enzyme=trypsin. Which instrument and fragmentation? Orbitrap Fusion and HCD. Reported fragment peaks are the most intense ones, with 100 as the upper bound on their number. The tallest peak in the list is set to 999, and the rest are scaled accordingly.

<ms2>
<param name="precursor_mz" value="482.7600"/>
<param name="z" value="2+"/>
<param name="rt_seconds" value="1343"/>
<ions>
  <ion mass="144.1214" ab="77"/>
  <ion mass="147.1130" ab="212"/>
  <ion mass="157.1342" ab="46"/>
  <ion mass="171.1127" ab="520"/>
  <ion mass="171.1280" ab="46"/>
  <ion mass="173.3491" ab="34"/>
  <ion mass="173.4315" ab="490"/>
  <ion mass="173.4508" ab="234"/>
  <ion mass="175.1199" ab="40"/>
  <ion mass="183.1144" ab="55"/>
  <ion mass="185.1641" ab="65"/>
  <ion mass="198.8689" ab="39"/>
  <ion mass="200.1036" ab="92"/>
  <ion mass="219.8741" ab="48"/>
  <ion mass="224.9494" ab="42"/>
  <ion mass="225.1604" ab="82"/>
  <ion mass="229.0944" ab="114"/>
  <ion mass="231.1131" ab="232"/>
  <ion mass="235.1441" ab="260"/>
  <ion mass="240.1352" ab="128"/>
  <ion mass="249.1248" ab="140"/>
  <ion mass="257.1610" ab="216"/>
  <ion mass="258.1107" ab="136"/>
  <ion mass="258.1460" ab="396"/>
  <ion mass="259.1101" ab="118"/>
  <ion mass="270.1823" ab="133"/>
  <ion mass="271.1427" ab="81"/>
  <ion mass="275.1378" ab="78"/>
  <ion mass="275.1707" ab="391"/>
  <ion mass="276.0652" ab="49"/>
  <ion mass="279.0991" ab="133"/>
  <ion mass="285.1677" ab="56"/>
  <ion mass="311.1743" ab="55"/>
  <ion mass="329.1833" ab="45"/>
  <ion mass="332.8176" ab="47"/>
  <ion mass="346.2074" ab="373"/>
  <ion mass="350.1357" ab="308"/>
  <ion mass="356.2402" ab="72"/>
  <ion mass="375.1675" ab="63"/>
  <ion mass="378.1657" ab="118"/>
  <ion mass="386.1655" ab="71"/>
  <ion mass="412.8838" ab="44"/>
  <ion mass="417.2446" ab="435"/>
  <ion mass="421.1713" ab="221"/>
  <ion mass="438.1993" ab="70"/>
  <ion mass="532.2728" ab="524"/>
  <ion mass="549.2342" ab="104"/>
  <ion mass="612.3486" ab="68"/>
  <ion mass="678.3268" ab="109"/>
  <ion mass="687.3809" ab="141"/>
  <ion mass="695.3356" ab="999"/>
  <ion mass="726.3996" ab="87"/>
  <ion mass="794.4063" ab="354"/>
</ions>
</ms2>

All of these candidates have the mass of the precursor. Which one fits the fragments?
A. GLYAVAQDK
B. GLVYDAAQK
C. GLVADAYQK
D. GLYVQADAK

GLVYDAAQK, labeled B.

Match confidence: almost certain
Annotation: 147.1130 is y1, 171.1127 is b2, 200.1036 is internal AQ, 257.1610 is y2-H2O, 258.1107 is internal DAA, 258.1460 is y2-NH3, 270.1823 is b3, 275.1707 is y2, 279.0991 is internal YD, 329.1833 is y3-NH3, 346.2074 is y3, 350.1357 is internal YDA, 378.1657 is internal VYD, 386.1655 is internal DAAQ, 417.2446 is y4, 421.1713 is internal YDAA, 532.2728 is y5, 695.3356 is y6, 794.4063 is y7